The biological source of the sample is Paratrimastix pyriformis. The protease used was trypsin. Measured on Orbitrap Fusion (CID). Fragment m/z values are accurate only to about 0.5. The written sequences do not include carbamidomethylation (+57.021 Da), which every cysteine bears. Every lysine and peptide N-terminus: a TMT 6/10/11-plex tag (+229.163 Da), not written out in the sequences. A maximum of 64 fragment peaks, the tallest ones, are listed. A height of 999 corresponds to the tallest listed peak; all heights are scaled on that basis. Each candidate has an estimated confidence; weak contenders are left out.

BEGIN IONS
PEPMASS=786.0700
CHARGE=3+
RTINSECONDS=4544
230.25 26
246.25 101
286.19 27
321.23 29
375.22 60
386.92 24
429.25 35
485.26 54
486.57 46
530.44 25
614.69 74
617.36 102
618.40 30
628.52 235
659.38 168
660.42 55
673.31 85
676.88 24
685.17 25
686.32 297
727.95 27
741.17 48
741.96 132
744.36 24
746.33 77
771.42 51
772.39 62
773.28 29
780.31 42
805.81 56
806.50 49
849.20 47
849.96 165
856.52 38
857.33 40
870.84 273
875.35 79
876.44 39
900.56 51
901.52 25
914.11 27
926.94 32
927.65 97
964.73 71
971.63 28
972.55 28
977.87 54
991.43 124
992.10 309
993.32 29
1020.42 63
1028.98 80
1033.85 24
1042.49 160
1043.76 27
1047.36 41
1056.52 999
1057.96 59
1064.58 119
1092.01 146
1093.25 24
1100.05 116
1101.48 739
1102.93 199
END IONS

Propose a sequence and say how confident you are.
AQTELQAAGRPEEELEEAR
Certainty: 99%

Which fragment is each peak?
y2 246.25 | y3 375.22 | y5 617.36 | y6 746.33 | y7 875.35 | y9 1101.48 | y16++ 914.11 | y18++ 1028.98 | y18+++ 686.32 | b2 429.25 | b3 530.44 | b4 659.38 | b5 772.39 | b6 900.56 | b7 971.63 | b8 1042.49 | b10++ 628.52 | b11++ 676.88 | b14++ 870.84 | b15++ 926.94 | b16++ 991.43 | b17++ 1056.52 | b18++ 1092.01 | y5 isotope 618.40 | b4 isotope 660.42 | b5 isotope 773.28 | y7 isotope 876.44 | b6 isotope 901.52

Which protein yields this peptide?
Cap-specific mRNA (nucleoside-2'-O-)-methyltransferase 1 (PAPYR_288, A0ABQ8UWT4), residues 144 to 162.

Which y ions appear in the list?
y2, y3, y5, y6, y7, y9, y16 and y18.

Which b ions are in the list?
b2, b3, b4, b5, b6, b7, b8, b10, b11, b14, b15, b16, b17 and b18.